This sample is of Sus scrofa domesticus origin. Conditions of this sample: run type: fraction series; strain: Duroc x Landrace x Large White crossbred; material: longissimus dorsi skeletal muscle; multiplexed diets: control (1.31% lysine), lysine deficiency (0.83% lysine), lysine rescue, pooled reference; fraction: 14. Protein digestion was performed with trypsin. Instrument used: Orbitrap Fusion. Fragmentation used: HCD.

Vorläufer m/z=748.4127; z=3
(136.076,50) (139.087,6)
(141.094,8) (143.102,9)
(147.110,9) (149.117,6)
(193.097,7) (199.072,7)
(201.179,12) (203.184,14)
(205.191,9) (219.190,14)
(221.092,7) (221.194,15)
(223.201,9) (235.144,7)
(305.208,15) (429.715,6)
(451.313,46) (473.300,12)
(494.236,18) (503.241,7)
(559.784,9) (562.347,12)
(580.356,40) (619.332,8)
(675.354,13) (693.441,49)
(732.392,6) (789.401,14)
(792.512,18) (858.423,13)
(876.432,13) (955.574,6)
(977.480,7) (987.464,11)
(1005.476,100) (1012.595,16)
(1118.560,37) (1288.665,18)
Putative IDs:
  [iTRAQ8plex]-PASDGGSEILGYVLEK[iTRAQ8plex] (prob. 0.99)
Modified residues: an iTRAQ 8-plex tag on the N-terminus and an iTRAQ 8-plex tag on K16; Explained intensity: 72%; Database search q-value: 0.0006; Residues the ladder does not order: P1-A2, S3-D4
Fragment assignments:
| m/z | ion |
|---|---|
| 1005.476 | b8 |
| 136.076 | imm Y |
| 693.441 | y3 |
| 451.313 | y1 |
| 580.356 | y2 |
| 1118.560 | b9 |
| 792.512 | y4 |
| 1288.665 | b11 |
| 1012.595 | y6 |
| 789.401 | b6 |
| 675.354 | b4 |
| 876.432 | b7 |
| 858.423 | b7-H2O |
| 473.300 | b2 |
| 562.347 | y2-H2O |
| 987.464 | b8-H2O |
| 977.480 | a8 |
| 221.092 | internal GY |
| 193.097 | internal GY-CO |
| 955.574 | y5 |